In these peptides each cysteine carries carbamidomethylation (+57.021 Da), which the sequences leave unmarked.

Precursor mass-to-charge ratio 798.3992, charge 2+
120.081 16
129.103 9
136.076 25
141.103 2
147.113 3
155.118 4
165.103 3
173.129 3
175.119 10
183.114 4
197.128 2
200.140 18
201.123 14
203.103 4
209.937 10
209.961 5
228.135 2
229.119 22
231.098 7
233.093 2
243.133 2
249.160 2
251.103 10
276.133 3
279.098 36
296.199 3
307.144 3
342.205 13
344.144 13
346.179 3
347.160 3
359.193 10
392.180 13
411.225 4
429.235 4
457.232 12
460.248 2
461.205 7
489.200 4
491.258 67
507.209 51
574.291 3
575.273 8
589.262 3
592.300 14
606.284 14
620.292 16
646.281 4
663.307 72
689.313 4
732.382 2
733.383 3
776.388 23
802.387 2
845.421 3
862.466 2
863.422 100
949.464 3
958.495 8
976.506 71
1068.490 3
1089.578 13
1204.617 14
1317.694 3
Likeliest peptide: YDIDIISIGN[+0.9840]GTASR [confident]
Modified residues: deamidation on N10; Formula: C68H110N18O26; Bonds covered: 10 of 14; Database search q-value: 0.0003; Precursor neutral mass: 1594.784 Da; Residues whose order the peaks leave open: Y1-D2, G11-S14
Assignments: 136.076: Imm-Y, 173.129: IS-CO internal, 175.119: y1, 183.114: IS-H2O internal, 201.123: IS internal, 229.119: DI internal, 251.103: a2, 279.098: b2, 342.205: IDI internal, 344.144: DID internal, 392.180: b3, 429.235: DIIS internal, 457.232: DIDI internal, 489.200: b4-H2O, 491.258: y5, 507.209: b4, 589.262: y6-NH3, 592.300: a5, 606.284: y6, 620.292: b5, 646.281: y7-NH3, 663.307: y7, 733.383: b6, 776.388: y8, 863.422: y9, 958.495: y10-H2O, 976.506: y10, 1204.617: y12, 1317.694: y13

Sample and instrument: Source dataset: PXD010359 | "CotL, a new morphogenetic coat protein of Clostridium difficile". The sample was sourced from Clostridioides difficile 630. Sample conditions: strain: 630; material: spores; extract: total spore proteins, urea 8 M. The enzyme used for digestion was trypsin. Which instrument and fragmentation? Q Exactive HF and HCD.